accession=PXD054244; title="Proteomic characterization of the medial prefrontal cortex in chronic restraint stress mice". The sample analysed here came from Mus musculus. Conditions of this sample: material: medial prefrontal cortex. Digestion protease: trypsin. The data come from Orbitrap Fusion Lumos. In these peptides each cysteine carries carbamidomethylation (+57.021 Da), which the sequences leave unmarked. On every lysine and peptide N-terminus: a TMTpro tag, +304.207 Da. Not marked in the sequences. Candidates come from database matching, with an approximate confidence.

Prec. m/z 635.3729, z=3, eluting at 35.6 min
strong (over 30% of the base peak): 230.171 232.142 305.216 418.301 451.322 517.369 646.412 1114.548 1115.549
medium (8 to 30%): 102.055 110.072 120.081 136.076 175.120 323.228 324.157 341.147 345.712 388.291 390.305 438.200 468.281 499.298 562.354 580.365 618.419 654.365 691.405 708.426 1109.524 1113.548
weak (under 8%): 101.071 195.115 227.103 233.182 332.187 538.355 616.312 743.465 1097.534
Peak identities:
101.071,Imm-Q
102.055,Imm-E
195.115,internal PP
227.103,internal EP
305.216,tag ion
324.157,internal EPP
341.147,internal PEN
345.712,y3-H2O++
390.305,a1
418.301,b1
438.200,internal PPEN
451.322,y1
468.281,y5++
517.369,b2
562.354,y2-H2O
580.365,y2
618.419,a3
646.412,b3
691.405,y3-NH3
708.426,y3
743.465,b4
Likeliest peptide: IVEPPENIQEK
Match confidence: 99%
Runners-up: nothing close
Precursor error: +3.0 ppm | Backbone bonds with an ion: 8 of 10 | Source protein: CCR4-NOT transcription complex subunit 1 (Cnot1, Q6ZQ08) | Taxon: Mus musculus | Neutral mass: 1903.097 Da